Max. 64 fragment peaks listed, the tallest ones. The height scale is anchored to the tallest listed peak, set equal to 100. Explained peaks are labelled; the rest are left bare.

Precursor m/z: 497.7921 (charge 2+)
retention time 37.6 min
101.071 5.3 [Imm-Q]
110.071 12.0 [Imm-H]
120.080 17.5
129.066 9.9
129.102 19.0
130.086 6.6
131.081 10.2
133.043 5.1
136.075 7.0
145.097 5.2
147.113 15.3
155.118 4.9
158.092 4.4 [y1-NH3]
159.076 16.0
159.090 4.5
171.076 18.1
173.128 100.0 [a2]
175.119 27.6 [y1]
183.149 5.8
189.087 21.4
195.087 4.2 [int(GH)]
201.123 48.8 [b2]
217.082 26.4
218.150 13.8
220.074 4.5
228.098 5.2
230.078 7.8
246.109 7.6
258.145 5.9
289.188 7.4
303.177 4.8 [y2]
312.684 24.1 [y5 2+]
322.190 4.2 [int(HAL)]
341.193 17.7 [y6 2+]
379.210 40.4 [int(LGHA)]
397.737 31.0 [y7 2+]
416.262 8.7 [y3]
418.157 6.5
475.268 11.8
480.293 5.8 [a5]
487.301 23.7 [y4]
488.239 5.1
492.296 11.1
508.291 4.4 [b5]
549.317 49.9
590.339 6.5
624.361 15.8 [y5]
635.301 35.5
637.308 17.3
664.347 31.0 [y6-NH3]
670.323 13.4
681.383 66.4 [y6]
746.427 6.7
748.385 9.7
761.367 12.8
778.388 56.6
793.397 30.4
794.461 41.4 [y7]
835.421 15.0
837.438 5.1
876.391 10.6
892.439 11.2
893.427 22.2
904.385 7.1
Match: SLLGHALQR
Estimated probability: 99%
PTMs: none; Elemental formula: C43H75N15O12; Theoretical neutral mass: 993.5720 Da; Error: -2.3 ppm; Cleavages seen: 7 of 8; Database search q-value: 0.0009; Neutral mass: 993.570 Da; Specificity: one end was not made by the enzyme; Stretches of unproven order: S1-L2

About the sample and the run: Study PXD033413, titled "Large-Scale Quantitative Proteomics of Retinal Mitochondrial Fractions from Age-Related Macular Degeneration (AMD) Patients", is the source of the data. The sample originates from Homo sapiens. Digest: trypsin. Instrument of acquisition: Orbitrap Fusion Lumos.